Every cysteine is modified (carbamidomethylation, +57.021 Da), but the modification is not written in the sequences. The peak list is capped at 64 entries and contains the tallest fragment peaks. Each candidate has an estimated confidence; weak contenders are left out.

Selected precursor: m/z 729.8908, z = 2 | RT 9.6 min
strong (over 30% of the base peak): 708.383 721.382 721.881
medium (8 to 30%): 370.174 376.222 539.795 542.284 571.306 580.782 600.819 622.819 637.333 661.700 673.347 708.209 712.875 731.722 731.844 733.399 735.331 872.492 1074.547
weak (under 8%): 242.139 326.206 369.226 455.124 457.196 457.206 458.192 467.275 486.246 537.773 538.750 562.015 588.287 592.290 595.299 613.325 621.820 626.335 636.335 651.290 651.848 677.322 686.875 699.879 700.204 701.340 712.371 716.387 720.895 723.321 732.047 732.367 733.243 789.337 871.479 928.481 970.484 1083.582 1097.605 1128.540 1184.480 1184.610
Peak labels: 376.222 -> y4+; 871.479 -> y8+; 622.819 -> y11++ +K[Carbamyl]SD; 673.347 -> y12++ +T; 588.287 -> b5+; 970.484 -> b8+ +RPE; 1083.582 -> b9+ +L; 542.284 -> b9++; 1184.610 -> b10+ +T; 720.895 -> precursor-H2O++; 721.382 -> precursor-NH3++; 721.881 -> precursor-NH3++ isotope
Putative peptide: LTK[Carbamyl]SDRPELTGAK
Confidence: unlikely
Measured neutral mass: 1457.767 Da

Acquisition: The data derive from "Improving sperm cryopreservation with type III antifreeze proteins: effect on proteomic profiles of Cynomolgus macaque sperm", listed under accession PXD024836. Conditions of this sample: organism: Macaca fascicularis; material: sperm. Digested with trypsin. Instrument of acquisition: timsTOF Pro.